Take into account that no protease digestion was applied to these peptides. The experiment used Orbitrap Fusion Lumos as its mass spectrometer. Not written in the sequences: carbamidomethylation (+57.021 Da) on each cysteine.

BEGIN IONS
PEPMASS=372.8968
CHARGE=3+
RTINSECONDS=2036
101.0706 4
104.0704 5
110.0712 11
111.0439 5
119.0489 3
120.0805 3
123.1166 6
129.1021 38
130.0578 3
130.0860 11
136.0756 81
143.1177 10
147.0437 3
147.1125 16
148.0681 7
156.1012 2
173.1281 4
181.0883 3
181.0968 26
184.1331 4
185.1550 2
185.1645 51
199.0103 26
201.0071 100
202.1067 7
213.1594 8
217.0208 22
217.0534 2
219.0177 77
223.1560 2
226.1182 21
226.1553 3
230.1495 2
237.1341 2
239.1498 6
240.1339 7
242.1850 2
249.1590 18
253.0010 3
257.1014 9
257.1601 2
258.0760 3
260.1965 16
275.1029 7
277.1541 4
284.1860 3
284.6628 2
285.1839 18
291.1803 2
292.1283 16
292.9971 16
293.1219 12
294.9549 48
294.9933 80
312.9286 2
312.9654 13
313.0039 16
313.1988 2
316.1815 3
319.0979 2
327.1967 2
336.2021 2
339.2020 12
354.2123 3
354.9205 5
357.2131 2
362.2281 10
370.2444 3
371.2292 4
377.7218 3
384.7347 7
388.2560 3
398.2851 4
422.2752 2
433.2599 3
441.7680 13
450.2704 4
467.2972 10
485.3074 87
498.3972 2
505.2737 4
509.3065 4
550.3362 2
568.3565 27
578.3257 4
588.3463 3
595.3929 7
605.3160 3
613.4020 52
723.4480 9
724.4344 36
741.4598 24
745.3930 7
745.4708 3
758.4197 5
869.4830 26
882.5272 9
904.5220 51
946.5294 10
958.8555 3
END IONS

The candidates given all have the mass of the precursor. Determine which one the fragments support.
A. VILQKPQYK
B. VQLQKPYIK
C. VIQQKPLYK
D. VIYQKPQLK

The answer is D, VIYQKPQLK.

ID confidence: 99%
Ions assigned: 101.07 (Imm-Q) | 129.10 (y1-H2O) | 130.09 (y1-NH3) | 136.08 (Imm-Y) | 147.11 (y1) | 185.16 (a2) | 213.16 (b2) | 242.19 (y2-H2O) | 260.20 (y2) | 339.20 (int. PQL) | 354.21 (int. QKP) | 370.24 (y3-H2O) | 388.26 (y3) | 467.30 (y4-H2O) | 485.31 (y4) | 509.31 (y8^2+) | 613.40 (y5) | 724.43 (y6-NH3) | 741.46 (y6) | 904.52 (y7)